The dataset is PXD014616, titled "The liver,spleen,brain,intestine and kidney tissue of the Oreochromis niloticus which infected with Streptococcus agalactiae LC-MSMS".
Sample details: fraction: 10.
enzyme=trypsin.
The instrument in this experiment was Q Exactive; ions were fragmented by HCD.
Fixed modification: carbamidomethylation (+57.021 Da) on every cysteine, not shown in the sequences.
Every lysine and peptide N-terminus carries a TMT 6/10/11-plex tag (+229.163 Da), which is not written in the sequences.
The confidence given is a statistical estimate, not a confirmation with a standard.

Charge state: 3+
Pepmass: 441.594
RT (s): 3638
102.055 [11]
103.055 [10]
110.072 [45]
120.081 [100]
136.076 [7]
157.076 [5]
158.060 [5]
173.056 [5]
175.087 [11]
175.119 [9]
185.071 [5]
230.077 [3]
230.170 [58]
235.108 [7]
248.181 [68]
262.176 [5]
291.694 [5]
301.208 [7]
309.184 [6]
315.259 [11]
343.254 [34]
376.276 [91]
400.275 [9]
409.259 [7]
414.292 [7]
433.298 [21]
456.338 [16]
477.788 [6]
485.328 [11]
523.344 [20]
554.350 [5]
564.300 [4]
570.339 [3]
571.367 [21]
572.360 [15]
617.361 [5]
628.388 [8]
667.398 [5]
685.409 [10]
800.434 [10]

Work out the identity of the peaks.
376.276 (y1 +K) | 523.344 (y2 +F) | 262.176 (y2++) | 343.254 (b1 +L) | 456.338 (b2 +L) | 571.367 (b3 +D) | 628.388 (b4 +G) | 685.409 (b5 +G) | 800.434 (b6 +D) | 667.398 (b5-H2O) | 315.259 (a1) | 173.056 (internal DG) | 230.077 (internal DGG) | 120.081 (immonium F) | 230.170 (tag ion)

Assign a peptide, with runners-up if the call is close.
LLDGGDFK 0.99

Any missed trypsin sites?
There are none.

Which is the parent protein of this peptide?
Keratin 18a, tandem duplicate 1 (krt18a.1, I3JRH6), residues 404 to 411 (other genes whose proteins hold it: 1).